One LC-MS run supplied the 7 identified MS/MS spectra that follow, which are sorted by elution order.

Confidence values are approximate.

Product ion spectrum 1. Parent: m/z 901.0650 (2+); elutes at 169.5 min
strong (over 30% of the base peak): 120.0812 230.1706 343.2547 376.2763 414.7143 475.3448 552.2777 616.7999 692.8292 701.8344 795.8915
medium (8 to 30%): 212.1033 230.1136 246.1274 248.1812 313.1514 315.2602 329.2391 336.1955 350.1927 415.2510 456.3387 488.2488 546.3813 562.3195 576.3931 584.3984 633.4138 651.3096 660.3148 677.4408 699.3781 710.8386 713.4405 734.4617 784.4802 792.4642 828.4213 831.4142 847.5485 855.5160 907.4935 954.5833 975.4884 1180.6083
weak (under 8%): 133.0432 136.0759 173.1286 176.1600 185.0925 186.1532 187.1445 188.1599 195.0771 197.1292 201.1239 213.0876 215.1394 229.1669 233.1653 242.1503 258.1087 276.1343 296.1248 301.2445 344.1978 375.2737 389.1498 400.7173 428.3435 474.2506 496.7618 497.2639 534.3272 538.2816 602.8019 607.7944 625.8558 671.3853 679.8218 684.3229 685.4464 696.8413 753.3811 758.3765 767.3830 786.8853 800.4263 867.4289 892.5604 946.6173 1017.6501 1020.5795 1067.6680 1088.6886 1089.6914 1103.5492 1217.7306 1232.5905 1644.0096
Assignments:
230.1706 intact tag
242.1503 internal-AAV
315.2602 a(1)
343.2547 b(1)
376.2763 y(1)
428.3435 a(2)
456.3387 b(2)
475.3448 y(2)
546.3813 y(3)
584.3984 b(3)
633.4138 y(4)
685.4464 a(4)
713.4405 b(4)
734.4617 y(5)
784.4802 b(5)
847.5485 y(6)
855.5160 b(6)
946.6173 y(7)
954.5833 b(7)
1017.6501 y(8)
1067.6680 b(8)
1088.6886 y(9)
1089.6914 y(9) 13C
1217.7306 y(10)
Best hit: [TMT6plex]-LIQEAAVLTSAVK[TMT6plex]
Reliability: secure
Mods: a TMT 6/10/11-plex tag on the N-terminus and a TMT 6/10/11-plex tag on K13; Theoretical neutral mass: 1800.1126 Da; Backbone bonds with an ion: 12 of 12; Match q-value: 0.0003; Source protein: Metastasis-associated in colon cancer protein 1 (MACC1, Q6ZN28); Protein's organism: Homo sapiens; Precursor neutral mass: 1800.115 Da

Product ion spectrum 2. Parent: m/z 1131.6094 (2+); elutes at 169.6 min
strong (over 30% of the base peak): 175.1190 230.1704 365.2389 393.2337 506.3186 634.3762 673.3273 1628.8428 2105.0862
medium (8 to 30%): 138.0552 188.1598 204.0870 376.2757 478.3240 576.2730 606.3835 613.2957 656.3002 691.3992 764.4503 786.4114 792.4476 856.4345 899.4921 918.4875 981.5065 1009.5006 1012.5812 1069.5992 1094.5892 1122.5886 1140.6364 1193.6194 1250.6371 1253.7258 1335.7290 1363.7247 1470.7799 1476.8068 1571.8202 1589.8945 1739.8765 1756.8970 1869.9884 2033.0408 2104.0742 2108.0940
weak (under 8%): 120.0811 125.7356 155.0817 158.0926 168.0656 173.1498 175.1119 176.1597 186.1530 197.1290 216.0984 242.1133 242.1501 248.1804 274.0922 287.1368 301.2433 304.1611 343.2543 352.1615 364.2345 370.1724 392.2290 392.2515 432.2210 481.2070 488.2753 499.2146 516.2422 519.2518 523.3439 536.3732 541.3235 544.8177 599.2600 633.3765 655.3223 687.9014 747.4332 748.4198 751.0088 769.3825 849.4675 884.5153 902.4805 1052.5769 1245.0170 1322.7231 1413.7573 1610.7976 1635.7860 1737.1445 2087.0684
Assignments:
155.0817 internal-PG
158.0926 y(1)-NH3
175.1190 y(1)
216.0984 internal-SQ
230.1704 intact tag
242.1133 internal-PGS
242.1501 internal-LQ
287.1368 y(2)-NH3
304.1611 y(2)
365.2389 a(1)
370.1724 internal-PGSQ
393.2337 b(1)
432.2210 y(3)
478.3240 a(2)
499.2146 internal-PGSQE
506.3186 b(2)
519.2518 y(4)
576.2730 y(5)
606.3835 a(3)
634.3762 b(3)
655.3223 y(6)-H2O
656.3002 y(6)-NH3
673.3273 y(6)
691.3992 b(4)
764.4503 a(5)
769.3825 y(7)-NH3
786.4114 y(7)
792.4476 b(5)
849.4675 b(6)
899.4921 y(8)
981.5065 a(7)
1009.5006 b(7)
1012.5812 y(9)
1052.5769 y(10)-NH3
1069.5992 y(10)
1094.5892 a(8)
1122.5886 b(8)
1140.6364 y(11)
1193.6194 b(9)
1250.6371 b(10)
1253.7258 y(12)
1335.7290 a(11)
1363.7247 b(11)
1413.7573 y(13)
1470.7799 y(14)
1476.8068 b(12)
1571.8202 y(15)
1589.8945 b(13)
1628.8428 y(16)
1739.8765 y(17)-NH3
1756.8970 y(17)
1869.9884 y(18)
Best hit: [TMT6plex]-YLQGTGC[Carbamidomethyl]IAGLLLPGSQER
Reliability: secure
Mods: a TMT 6/10/11-plex tag on the N-terminus and carbamidomethylation on C7; Theoretical neutral mass: 2261.2041 Da; Backbone bonds with an ion: 18 of 18; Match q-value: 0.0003; Source protein: Epiplakin (EPPK1, P58107); Protein's organism: Homo sapiens; Precursor neutral mass: 2261.204 Da

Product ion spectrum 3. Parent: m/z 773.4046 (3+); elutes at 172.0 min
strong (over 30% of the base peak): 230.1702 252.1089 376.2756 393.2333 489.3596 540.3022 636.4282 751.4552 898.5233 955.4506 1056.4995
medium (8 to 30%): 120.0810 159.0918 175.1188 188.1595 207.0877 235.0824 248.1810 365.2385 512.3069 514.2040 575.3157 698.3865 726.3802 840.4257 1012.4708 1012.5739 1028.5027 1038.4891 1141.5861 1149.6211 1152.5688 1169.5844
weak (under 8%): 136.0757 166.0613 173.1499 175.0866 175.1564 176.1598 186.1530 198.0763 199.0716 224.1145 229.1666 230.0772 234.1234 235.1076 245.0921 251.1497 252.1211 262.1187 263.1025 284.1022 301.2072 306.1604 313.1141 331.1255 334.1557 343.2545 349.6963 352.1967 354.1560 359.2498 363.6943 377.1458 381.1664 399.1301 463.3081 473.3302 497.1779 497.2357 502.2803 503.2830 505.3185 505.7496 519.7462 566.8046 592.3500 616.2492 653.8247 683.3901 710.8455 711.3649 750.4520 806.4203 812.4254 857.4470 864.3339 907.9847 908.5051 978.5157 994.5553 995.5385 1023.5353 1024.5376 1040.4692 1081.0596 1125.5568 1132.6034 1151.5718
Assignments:
120.0810 imm. F
136.0757 imm. Y
159.0918 imm. W
224.1145 internal-HN-CO
230.0772 internal-ND
230.1702 intact tag
234.1234 internal-NF-CO
235.1076 internal-FD-CO
251.1497 internal-IH
252.1089 internal-HN
262.1187 internal-NF
263.1025 internal-FD
306.1604 internal-FW-CO
313.1141 internal-NDT-H2O
331.1255 internal-NDT
334.1557 internal-FW
352.1967 internal-TIH
359.2498 y(1)-NH3
365.2385 a(1)
376.2756 y(1)
377.1458 internal-NFD
393.2333 b(1)
489.3596 y(2)
512.3069 a(2)
514.2040 internal-HNFD
540.3022 b(2)
566.8046 y(7)-NH3++
575.3157 y(7)++
636.4282 y(3)
653.8247 b(8)++
698.3865 a(3)
710.8455 b(9)++
726.3802 b(3)
751.4552 y(4)
812.4254 a(4)
840.4257 b(4)
898.5233 y(5)
955.4506 b(5)
994.5553 y(6)-H2O
995.5385 y(6)-NH3
1012.5739 y(6)
1028.5027 a(6)
1038.4891 b(6)-H2O
1056.4995 b(6)
1132.6034 y(7)-NH3
1141.5861 a(7)
1149.6211 y(7)
1151.5718 b(7)-H2O
1152.5688 b(7)-H2O 13C
1169.5844 b(7)
Best hit: [TMT6plex]-YFWNDTIHNFDFLK[TMT6plex]
Reliability: secure
Mods: a TMT 6/10/11-plex tag on the N-terminus and a TMT 6/10/11-plex tag on K14; Theoretical neutral mass: 2317.1937 Da; Backbone bonds with an ion: 13 of 13; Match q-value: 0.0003; Source protein: Polyamine-transporting ATPase 13A3 (ATP13A3, Q9H7F0); Protein's organism: Homo sapiens; Precursor neutral mass: 2317.192 Da

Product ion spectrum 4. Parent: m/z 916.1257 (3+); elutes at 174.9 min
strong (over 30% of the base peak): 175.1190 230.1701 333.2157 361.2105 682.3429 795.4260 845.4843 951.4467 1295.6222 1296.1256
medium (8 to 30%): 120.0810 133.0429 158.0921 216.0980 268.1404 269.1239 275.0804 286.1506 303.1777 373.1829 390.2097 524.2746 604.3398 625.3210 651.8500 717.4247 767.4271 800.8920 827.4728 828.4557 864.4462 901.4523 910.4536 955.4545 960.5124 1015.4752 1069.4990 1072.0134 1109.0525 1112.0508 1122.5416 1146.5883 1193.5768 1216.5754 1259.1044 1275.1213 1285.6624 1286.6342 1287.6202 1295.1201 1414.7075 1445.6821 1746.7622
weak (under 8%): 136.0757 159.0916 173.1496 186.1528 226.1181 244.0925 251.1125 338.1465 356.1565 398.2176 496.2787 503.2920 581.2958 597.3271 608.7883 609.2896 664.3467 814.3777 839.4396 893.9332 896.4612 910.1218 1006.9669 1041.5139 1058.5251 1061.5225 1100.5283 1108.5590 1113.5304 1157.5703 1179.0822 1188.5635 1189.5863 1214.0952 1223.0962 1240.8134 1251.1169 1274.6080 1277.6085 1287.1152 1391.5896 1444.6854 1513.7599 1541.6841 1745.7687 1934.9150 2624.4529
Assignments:
120.0810 imm. F
133.0429 imm. C(cam)
136.0757 imm. Y
158.0921 y(1)-NH3
159.0916 imm. W
175.1190 y(1)
216.0980 internal-SQ
230.1701 intact tag
244.0925 internal-DQ
275.0804 internal-C[Carbamidomethyl]N
286.1506 y(2)-NH3
303.1777 y(2)
333.2157 a(1)
361.2105 b(1)
373.1829 y(3)-NH3
390.2097 y(3)
496.2787 a(2)
503.2920 y(4)
524.2746 b(2)
597.3271 a(3)
604.3398 y(5)
625.3210 b(3)
651.8500 y(10)++
682.3429 b(4)
717.4247 y(6)
767.4271 a(5)
795.4260 b(5)
800.8920 b(11)++
827.4728 y(7)-H2O
828.4557 y(7)-NH3
839.4396 y(13)++
845.4843 y(7)
893.9332 b(12)++
896.4612 y(14)++
910.1218 precursor-H2O+++
910.4536 precursor-NH3+++
951.4467 b(13)++
955.4545 b(6)
960.5124 y(8)
1006.9669 b(14)-NH3++
1015.4752 b(14)++
1061.5225 y(17)++
1069.4990 b(7)
1072.0134 b(15)++
1112.0508 y(18)++
1113.5304 b(16)-H2O++
1122.5416 b(16)++
1146.5883 y(9)
1179.0822 b(17)++
1193.5768 y(19)++
1214.0952 b(18)-NH3++
1216.5754 b(8)
1285.6624 y(10)-NH3
1286.6342 b(19)++
1414.7075 y(11)-NH3
1444.6854 b(10)
1445.6821 b(10) 13C
1934.9150 y(15)-NH3
Best hit: [TMT6plex]-MYTGLC[Carbamidomethyl]NFVERWDQLTLSQR
Reliability: secure
Mods: a TMT 6/10/11-plex tag on the N-terminus and carbamidomethylation on C6; Theoretical neutral mass: 2745.3570 Da; Backbone bonds with an ion: 18 of 19; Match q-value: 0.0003; Source protein: Metalloproteinase inhibitor 3 (TIMP3, P35625); Protein's organism: Homo sapiens; Precursor neutral mass: 2745.355 Da

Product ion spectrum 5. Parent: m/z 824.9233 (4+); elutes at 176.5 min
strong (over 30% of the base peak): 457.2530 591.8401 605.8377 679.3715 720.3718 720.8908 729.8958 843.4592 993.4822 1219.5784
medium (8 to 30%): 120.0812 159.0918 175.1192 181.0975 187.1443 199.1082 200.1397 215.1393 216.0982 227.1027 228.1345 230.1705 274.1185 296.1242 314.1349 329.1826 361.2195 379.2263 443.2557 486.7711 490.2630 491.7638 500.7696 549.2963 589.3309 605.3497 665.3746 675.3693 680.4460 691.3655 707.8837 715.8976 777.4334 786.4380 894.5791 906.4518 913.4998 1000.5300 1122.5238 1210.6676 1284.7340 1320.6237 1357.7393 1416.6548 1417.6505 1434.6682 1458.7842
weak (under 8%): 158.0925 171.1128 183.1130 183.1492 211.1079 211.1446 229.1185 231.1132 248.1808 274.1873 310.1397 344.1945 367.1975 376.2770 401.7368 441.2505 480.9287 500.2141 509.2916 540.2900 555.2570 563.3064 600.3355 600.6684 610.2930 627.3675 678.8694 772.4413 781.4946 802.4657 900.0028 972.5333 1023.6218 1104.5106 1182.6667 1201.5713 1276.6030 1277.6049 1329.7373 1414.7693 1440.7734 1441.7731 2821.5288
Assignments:
120.0812 imm. F
158.0925 y(1)-NH3
159.0918 imm. W
175.1192 y(1)
230.1705 intact tag
274.1873 y(2)
296.1242 internal-PES-H2O
314.1349 internal-PES
329.1826 internal-TLN
344.1945 y(3)-NH3
361.2195 y(3)
490.2630 y(4)
500.2141 internal-PESW
589.3309 y(5)
605.3497 b(3)
610.2930 y(10)++
720.3718 y(6)
906.4518 y(7)
913.4998 b(6)-CH4SO
993.4822 y(8)
1000.5300 b(7)-CH4SO
1104.5106 y(9)-H2O
1122.5238 y(9)
1201.5713 y(10)-H2O
1210.6676 b(9)-CH4SO
1219.5784 y(10)
1320.6237 y(11)
1357.7393 b(10)-CH4SO
1416.6548 y(12)-H2O
1417.6505 y(12)-NH3
1434.6682 y(12)
1458.7842 b(11)-CH4SO
Best hit: [TMT6plex]-FLDM[Oxidation]PQSPLFTLNLNTPESWMVESVR
Reliability: probable
Mods: a TMT 6/10/11-plex tag on the N-terminus and oxidation on M4; Theoretical neutral mass: 3295.6460 Da; Backbone bonds with an ion: 13 of 25; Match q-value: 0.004; Source protein: UDP-glucose:glycoprotein glucosyltransferase 1 (UGGT1, Q9NYU2); Protein's organism: Homo sapiens; Precursor neutral mass: 3295.664 Da

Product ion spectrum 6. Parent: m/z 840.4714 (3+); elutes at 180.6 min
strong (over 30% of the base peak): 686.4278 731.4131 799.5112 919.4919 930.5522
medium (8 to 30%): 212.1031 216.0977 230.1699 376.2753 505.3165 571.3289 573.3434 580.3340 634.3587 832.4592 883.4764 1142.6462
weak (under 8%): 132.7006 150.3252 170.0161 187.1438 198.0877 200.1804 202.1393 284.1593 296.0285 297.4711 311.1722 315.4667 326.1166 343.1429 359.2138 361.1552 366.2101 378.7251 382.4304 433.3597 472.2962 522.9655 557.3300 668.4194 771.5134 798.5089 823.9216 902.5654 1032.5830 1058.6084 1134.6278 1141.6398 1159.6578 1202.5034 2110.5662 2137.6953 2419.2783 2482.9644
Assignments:
198.0877 internal-NT-H2O
216.0977 internal-NT
230.1699 intact tag
343.1429 internal-MQT-H2O
359.2138 b(1)
361.1552 internal-MQT
366.2101 y(4)++
376.2753 y(1)
472.2962 b(2)
505.3165 y(2)
573.3434 b(3)
634.3587 y(3)
668.4194 b(4)-H2O
686.4278 b(4)
731.4131 y(4)
771.5134 a(5)
799.5112 b(5)
832.4592 y(5)
919.4919 y(6)
930.5522 b(6)
1032.5830 y(7)
1058.6084 b(7)
1141.6398 b(8)-H2O
1159.6578 b(8)
Best hit: [TMT6plex]-EITLLMQTLNTLSTPEEK[TMT6plex]
Reliability: secure
Mods: a TMT 6/10/11-plex tag on the N-terminus and a TMT 6/10/11-plex tag on K18; Theoretical neutral mass: 2518.3970 Da; Backbone bonds with an ion: 15 of 17; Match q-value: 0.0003; Source protein: Alpha-taxilin (TXLNA, P40222); Protein's organism: Homo sapiens; Precursor neutral mass: 2518.392 Da

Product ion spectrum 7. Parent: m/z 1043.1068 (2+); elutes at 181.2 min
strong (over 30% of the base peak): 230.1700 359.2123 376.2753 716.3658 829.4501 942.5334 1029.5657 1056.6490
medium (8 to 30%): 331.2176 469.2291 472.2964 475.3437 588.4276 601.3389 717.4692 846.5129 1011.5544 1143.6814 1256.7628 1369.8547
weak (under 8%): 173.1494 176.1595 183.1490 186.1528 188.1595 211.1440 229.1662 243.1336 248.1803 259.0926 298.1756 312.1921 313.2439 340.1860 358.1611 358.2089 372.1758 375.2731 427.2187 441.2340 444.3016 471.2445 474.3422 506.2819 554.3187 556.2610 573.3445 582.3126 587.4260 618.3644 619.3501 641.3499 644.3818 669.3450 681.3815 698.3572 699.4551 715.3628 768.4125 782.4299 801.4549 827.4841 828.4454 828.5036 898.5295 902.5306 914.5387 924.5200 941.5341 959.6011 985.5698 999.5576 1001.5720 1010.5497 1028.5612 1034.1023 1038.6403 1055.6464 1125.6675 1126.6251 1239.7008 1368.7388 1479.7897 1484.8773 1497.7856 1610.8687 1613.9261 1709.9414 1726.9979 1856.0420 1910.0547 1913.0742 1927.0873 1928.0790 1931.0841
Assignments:
183.1490 internal-PL-CO
211.1440 internal-PL
230.1700 intact tag
243.1336 internal-LE
259.0926 internal-EE
298.1756 internal-LSP
331.2176 a(1)
340.1860 internal-PLE
358.1611 internal-LED
359.2123 b(1)
372.1758 internal-LEE
376.2753 y(1)
427.2187 internal-SPLE
444.3016 a(2)
469.2291 internal-PLEE
471.2445 internal-LEDL
472.2964 b(2)
475.3437 y(2)
573.3445 a(3)
582.3126 internal-PLEEL
588.4276 y(3)
601.3389 b(3)
681.3815 internal-PLEELV
698.3572 b(4)-H2O
699.4551 y(4)-H2O
716.3658 b(4)
717.4692 y(4)
801.4549 a(5)
828.5036 y(5)-H2O
829.4501 b(5)
846.5129 y(5)
914.5387 a(6)
924.5200 b(6)-H2O
942.5334 b(6)
959.6011 y(6)
1001.5720 a(7)
1011.5544 b(7)-H2O
1029.5657 b(7)
1034.1023 precursor-H2O++
1038.6403 y(7)-H2O
1056.6490 y(7)
1125.6675 y(8)-H2O
1126.6251 b(8)
1143.6814 y(8)
1239.7008 b(9)
1256.7628 y(9)
1368.7388 b(10)
1369.8547 y(10)
1479.7897 b(11)-H2O
1484.8773 y(11)
1497.7856 b(11)
1610.8687 b(12)
1613.9261 y(12)
1709.9414 b(13)
1726.9979 y(13)
Best hit: [TMT6plex]-ELEDLLSPLEELVK[TMT6plex]
Reliability: secure
Mods: a TMT 6/10/11-plex tag on the N-terminus and a TMT 6/10/11-plex tag on K14; Theoretical neutral mass: 2084.2022 Da; Backbone bonds with an ion: 13 of 13; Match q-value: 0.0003; Source protein: Nuclear pore glycoprotein p62 (NUP62, P37198); Protein's organism: Homo sapiens; Precursor neutral mass: 2084.199 Da

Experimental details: Taxon: Homo sapiens. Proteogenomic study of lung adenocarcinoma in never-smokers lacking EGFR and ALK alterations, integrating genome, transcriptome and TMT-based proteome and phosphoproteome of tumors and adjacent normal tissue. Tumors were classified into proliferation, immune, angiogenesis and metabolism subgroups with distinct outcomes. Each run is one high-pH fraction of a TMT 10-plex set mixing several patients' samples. Sample details: material: lung tissue; clinical group: never-smoker lung adenocarcinoma without EGFR or ALK alteration; extract: tryptic peptides, high-pH reversed-phase fraction, global proteome; fraction: 18. Enzyme: trypsin. The measurements used Q Exactive as the mass spectrometer and HCD for fragmentation.